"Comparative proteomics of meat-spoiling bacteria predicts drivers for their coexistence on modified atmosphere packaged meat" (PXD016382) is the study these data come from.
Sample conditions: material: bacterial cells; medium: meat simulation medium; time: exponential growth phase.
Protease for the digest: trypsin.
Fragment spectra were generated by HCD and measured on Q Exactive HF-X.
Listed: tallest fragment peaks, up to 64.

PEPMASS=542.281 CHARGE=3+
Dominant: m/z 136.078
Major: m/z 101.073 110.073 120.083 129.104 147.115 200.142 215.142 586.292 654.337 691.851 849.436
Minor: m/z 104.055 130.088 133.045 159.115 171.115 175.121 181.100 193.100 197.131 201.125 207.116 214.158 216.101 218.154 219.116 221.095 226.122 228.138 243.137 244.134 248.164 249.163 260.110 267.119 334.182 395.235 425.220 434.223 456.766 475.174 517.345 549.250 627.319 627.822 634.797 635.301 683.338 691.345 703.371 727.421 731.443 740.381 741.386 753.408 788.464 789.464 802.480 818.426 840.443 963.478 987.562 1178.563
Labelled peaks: 101.073 [imm(Q)] | 110.073 [imm(H)] | 120.083 [imm(F)] | 129.104 [y1-18] | 130.088 [y1-17] | 136.078 [imm(Y)] | 147.115 [y1] | 171.115 [b2] | 200.142 [y2-18] | 201.125 [y2-17] | 218.154 [y2] | 334.182 [b3] | 425.220 [y7^2] | 849.436 [y7] | 963.478 [y8] | 1178.563 [y10]
ID: IGYLSQNPSYHFAK
Posterior probability: 0.95
Elemental formula: C76H109N19O21; Intensity explained: 41%; Bonds covered: 7 of 13; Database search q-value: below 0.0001; Source protein: Cobalt ABC transporter ATP-binding protein (CKN69_09160, A0A7Z8G503); Taxon: Carnobacterium divergens; Order not fixed by the main ion series: I1-G2, S5-Q6, P8-F12
Probably mixed in: NLKDDPTSVC[Carbamidomethyl]VFTK, 3+, precursor 541.94. Ions: 228.138 [b2] | 248.164 [y2] | 395.235 [y3] | 586.292 [b5] | 654.337 [y5] | 753.408 [y6] | 840.443 [y7]